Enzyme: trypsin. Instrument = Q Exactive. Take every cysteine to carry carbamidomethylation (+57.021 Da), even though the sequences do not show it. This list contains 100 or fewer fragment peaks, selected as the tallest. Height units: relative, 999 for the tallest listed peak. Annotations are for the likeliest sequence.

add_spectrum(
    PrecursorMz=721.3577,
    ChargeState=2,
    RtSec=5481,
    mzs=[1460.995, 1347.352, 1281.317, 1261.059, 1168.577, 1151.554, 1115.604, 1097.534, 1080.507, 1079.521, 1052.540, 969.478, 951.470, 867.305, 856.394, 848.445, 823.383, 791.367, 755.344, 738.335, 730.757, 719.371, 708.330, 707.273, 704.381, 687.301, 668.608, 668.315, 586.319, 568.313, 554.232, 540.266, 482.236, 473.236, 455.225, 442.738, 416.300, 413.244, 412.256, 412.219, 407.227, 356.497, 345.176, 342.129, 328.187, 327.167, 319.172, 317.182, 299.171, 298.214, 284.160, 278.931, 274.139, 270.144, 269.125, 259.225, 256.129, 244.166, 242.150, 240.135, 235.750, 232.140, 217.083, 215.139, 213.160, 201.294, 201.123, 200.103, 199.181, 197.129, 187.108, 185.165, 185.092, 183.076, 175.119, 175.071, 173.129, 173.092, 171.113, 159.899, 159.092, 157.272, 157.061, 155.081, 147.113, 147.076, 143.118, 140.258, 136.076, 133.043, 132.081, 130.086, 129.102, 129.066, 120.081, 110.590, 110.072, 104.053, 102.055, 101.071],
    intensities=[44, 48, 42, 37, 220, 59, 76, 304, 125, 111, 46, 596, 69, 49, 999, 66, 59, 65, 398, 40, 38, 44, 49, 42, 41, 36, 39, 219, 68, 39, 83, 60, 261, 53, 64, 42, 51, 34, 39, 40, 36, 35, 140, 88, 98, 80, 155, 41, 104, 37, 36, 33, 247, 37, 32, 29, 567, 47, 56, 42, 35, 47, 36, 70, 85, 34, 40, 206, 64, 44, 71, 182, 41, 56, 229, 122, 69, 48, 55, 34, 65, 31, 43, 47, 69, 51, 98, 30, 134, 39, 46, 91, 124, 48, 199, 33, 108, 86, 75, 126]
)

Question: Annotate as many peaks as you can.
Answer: 175.119 y1+ +R, 232.140 y2+ +G, 319.172 y3+ +S, 482.236 y4+ +Y, 668.315 y5+ +W, 755.344 y6+ +S, 856.394 y7+ +T, 969.478 y8+ +L, 1097.534 y9+ +Q, 1168.577 y10+ +A, 175.071 b2+ +SS, 274.139 b3+ +V, 345.176 b4+ +A, 473.236 b5+ +Q, 586.319 b6+ +L, 951.470 y8-H2O+, 1079.521 y9-H2O+, 1080.507 y9-NH3+, 540.266 y9-H2O++, 1151.554 y10-NH3+, 157.061 b2-H2O+, 256.129 b3-H2O+, 327.167 b4-H2O+, 455.225 b5-H2O+, 568.313 b6-H2O+, 147.076 a2+, 317.182 a4+, 143.118 internal VA-CO, 171.113 internal VA, 187.108 internal SV, 197.129 internal LT-H2O, 200.103 internal AQ, 215.139 internal LT, 242.150 internal QL, 299.171 internal VAQ, 412.256 internal VAQL, 101.071 imm Q, 136.076 imm Y, 159.092 imm W

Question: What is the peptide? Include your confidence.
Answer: SSVAQLTSWYSGR (0.99)

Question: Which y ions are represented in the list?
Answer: y1, y2, y3, y4, y5, y6, y7, y8, y9 and y10.

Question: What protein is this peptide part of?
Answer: HBS1-like protein (A0A8C4E673), residues 473 to 485 (other genes whose proteins hold it: 8).